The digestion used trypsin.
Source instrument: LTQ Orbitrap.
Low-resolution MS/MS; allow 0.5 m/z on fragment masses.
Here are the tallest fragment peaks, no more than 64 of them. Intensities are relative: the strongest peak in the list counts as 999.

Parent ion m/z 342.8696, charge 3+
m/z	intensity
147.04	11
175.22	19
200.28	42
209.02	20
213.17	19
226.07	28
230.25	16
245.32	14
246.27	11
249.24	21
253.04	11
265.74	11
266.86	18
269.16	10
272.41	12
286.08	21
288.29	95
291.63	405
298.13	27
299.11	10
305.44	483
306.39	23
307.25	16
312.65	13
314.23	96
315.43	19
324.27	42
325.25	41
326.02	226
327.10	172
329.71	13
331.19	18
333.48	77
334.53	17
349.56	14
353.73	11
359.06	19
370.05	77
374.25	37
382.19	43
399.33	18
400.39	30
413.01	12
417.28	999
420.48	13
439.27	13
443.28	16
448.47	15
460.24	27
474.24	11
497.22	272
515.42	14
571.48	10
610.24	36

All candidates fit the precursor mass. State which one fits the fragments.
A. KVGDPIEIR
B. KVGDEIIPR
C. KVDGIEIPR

KVGDPIEIR, candidate A. Compare the matched b and y ions: 13 for A, 6 for B and 5 for C.

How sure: 95%
Assigned peaks:
288.29 → y2
417.28 → y3
314.23 → y5²⁺
497.22 → b5
249.24 → b5²⁺
382.19 → b4-H2O
200.28 → a2
305.44 → b6²⁺ or y5-H2O²⁺